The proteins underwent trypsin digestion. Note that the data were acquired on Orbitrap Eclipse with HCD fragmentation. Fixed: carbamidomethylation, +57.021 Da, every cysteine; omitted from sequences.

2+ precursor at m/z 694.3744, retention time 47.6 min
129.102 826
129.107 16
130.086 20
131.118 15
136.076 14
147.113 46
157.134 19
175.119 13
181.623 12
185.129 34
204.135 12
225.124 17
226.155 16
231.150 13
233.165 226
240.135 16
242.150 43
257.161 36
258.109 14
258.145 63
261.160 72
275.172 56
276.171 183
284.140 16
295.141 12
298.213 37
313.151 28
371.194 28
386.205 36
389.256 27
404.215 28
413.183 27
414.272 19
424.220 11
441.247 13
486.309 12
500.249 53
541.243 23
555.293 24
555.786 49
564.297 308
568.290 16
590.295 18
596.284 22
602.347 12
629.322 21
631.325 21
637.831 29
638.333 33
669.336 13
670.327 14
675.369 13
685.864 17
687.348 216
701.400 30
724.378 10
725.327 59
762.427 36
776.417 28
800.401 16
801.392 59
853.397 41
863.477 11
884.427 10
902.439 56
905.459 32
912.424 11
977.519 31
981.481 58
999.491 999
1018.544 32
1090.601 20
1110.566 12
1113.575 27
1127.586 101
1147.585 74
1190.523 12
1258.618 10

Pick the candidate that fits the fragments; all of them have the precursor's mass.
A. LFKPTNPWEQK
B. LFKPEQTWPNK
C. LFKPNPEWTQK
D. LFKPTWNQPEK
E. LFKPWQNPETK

A - LFKPTNPWEQK.

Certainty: confident, 99%
Interpreted peaks:
999.491 → y(8)
129.102 → y(1)-H2O
564.297 → y(9) 2+
233.165 → a(2)
687.348 → y(5)
276.171 → int. FK
1127.586 → y(9)
261.160 → b(2)
258.145 → y(2)-NH3
801.392 → y(6)
725.327 → int. PTNPWE
981.481 → y(8)-H2O
275.172 → y(2)
902.439 → y(7)
500.249 → y(8) 2+
555.786 → y(9)-NH3 2+
147.113 → y(1)
257.161 → y(2)-H2O
386.205 → y(3)-H2O
638.333 → y(10) 2+ isotope
701.400 → b(6)
637.831 → y(10) 2+
404.215 → y(3)
313.151 → int. PTN
389.256 → b(3)
1113.575 → b(9)
413.183 → int. PWE
555.293 → y(9)-H2O 2+
541.243 → int. PWEQ
596.284 → int. PTNPW
629.322 → y(10)-NH3 2+
130.086 → y(1)-NH3
590.295 → y(4)
685.864 → precursor-NH3 2+
226.155 → int. KP
284.140 → int. PW
670.327 → y(5)-NH3
258.109 → int. EQ
441.247 → int. KPTN
669.336 → y(5)-H2O
295.141 → int. PTN-H2O
486.309 → b(4)
1110.566 → y(9)-NH3
884.427 → y(7)-H2O